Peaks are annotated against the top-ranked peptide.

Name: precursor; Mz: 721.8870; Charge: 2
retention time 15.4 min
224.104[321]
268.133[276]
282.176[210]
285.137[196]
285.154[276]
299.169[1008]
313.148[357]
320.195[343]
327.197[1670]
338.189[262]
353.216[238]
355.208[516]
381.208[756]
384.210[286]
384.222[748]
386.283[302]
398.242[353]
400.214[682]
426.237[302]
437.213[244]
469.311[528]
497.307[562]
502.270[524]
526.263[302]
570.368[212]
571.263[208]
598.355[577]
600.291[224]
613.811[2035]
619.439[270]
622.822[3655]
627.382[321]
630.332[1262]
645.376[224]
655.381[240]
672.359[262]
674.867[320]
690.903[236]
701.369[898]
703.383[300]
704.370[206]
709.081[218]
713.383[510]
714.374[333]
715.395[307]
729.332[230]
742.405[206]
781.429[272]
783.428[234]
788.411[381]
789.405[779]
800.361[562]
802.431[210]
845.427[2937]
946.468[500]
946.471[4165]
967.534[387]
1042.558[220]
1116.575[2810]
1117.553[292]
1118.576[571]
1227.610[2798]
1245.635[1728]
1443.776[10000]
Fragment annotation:
* 946.47 = y10
* 622.82 = y13^2
* 845.43 = y9
* 1116.58 = y12
* 1227.61 = y13-17
* 613.81 = y13-18^2
* 327.20 = b3
* 630.33 = y6
* 299.17 = internal QGI
* 701.37 = y7
* 384.22 = b4
* 598.36 = b6
* 497.31 = b5
* 469.31 = a5
* 502.27 = y4
* 355.21 = y3
* 713.38 = parent-17^2
* 788.41 = y8
* 398.24 = internal VQGI
* 627.38 = a7
* 285.15 = internal VQG
* 338.19 = y3-17
* 672.36 = y14^2
* 655.38 = b7
* 742.41 = b8
Matches:
1. VVQGITGSAGAFHAK 0.99
Precursor mass error: -5.8 ppm
Specificity: one end was not made by the enzyme

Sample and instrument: Origin (species): Akkermansia muciniphila ATCC BAA-835. Recorded for this sample: strain: ATCC BAA-835; treatment: monoculture; medium: BHI base medium; material: cell pellet; time: 24 h. Proteins were digested with trypsin. Data acquired on timsTOF Pro.